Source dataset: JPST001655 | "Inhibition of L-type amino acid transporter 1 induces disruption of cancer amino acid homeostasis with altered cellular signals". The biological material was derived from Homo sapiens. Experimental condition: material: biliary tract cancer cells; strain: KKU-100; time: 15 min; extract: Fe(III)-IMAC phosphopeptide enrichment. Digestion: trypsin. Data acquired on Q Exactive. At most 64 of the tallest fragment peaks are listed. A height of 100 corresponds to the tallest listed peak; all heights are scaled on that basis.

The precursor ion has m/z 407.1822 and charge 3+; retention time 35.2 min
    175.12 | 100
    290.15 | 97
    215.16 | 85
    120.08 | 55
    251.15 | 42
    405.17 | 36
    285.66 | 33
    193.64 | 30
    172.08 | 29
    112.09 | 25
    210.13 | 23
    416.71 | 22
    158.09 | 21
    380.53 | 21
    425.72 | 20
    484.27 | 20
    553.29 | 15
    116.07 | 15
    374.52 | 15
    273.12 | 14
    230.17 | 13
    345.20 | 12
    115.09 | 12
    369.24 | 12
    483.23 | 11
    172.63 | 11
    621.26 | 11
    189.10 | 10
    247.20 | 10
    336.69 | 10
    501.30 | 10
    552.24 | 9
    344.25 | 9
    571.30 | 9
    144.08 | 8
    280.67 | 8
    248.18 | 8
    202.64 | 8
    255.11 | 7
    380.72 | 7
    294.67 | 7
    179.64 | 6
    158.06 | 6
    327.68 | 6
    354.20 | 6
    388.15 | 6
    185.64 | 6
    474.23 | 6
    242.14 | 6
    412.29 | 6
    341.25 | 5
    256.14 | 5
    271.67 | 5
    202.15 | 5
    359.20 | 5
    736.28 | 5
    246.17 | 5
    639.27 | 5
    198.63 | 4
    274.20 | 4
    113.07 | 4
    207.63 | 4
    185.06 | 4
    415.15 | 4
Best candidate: [TMT6plex]-RDS[Phospho]FDDR - firm, 99%
Molecular formula: C44[13C]4H76N14[15N]O20P; Calculated monoisotopic mass: 1218.5233 Da; Bonds covered: 6 of 6; Protein's organism: Homo sapiens; Residues the ladder does not order: none
Annotation: 112.09 -> Imm-R-NH3 | 120.08 -> Imm-F | 158.09 -> y1-NH3 | 175.12 -> y1 | 193.64 -> b1^2+ | 230.17 -> whole tag | 251.15 -> b2^2+ | 273.12 -> y2-NH3 | 285.66 -> b3-H3PO4^2+ | 290.15 -> y2 | 359.20 -> b4-H3PO4^2+ | 374.52 -> precursor-H3PO4^3+ | 388.15 -> y3-NH3 | 405.17 -> y3 | 416.71 -> b5-H3PO4^2+ | 474.23 -> b6-H3PO4^2+ | 484.27 -> b2-NH3 | 501.30 -> b2 | 552.24 -> y4 | 621.26 -> y5-H3PO4